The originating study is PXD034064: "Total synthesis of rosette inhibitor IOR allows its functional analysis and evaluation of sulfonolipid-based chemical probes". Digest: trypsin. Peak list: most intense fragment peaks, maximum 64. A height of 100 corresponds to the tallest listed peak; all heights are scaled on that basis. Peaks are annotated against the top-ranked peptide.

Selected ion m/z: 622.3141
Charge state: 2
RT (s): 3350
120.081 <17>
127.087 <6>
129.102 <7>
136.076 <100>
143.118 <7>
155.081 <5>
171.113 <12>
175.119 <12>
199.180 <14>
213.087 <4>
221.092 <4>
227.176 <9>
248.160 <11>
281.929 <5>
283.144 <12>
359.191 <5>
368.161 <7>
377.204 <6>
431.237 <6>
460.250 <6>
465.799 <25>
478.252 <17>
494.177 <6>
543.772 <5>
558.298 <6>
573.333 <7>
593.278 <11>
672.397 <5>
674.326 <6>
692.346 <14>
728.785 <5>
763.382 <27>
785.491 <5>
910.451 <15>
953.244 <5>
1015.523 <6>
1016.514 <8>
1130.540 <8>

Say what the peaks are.
248.16 y2, 377.20 y3, 478.25 y4, 593.28 y5, 692.35 y6, 763.38 y7, 910.45 y8, 1130.54 y10, 171.11 b2, 129.10 y1-H2O, 359.19 y3-H2O, 143.12 a2, 221.09 internal-GY, 368.16 internal-GYF, 120.08 F immonium, 136.08 Y immonium

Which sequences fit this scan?
IGYFAVDTETK
Assignment confidence: 99%